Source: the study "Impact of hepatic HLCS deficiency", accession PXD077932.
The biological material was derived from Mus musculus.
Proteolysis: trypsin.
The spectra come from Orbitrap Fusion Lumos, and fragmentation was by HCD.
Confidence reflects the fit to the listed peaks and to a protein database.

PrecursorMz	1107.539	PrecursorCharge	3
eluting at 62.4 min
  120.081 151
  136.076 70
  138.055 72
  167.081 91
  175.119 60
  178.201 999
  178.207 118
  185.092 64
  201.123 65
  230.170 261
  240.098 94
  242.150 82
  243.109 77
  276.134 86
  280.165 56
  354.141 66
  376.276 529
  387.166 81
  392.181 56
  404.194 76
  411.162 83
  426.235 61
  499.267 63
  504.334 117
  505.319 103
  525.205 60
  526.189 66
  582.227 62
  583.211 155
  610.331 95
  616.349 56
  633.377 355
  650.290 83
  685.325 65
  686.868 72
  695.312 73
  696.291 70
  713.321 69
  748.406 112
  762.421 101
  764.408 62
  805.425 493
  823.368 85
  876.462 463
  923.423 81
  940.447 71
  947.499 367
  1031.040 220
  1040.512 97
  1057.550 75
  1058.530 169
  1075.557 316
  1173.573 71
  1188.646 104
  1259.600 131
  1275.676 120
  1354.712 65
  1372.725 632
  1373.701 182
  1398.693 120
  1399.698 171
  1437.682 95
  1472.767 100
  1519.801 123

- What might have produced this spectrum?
  QGGQGDGIQVNSQFQQEFPSLQAAGDQEK(+229.16)
Conf.: near certain

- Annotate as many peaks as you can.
  imm. F	120.081
internal PS-H2O	167.081
internal PS	185.092
internal SL	201.123
intact tag	230.170
internal IQ	242.150
b3	243.109
internal QF	276.134
b4-NH3	354.141
y1	376.276
internal QFQ	404.194
b5-NH3	411.162
internal PSLQ	426.235
y2	505.319
b6-H2O	525.205
b6-NH3	526.189
b7-H2O	582.227
b7-NH3	583.211
y3-NH3	616.349
y3	633.377
a8	685.325
y11++	686.868
b8-H2O	695.312
b8-NH3	696.291
b8	713.321
y4	748.406
y5	805.425
b9-H2O	823.368
y6	876.462
b10-NH3	923.423
b10	940.447
y7	947.499
y8-H2O	1057.550
y8-NH3	1058.530
y8	1075.557
y9	1188.646
y10	1275.676
y11-H2O	1354.712
y11	1372.725
y12	1519.801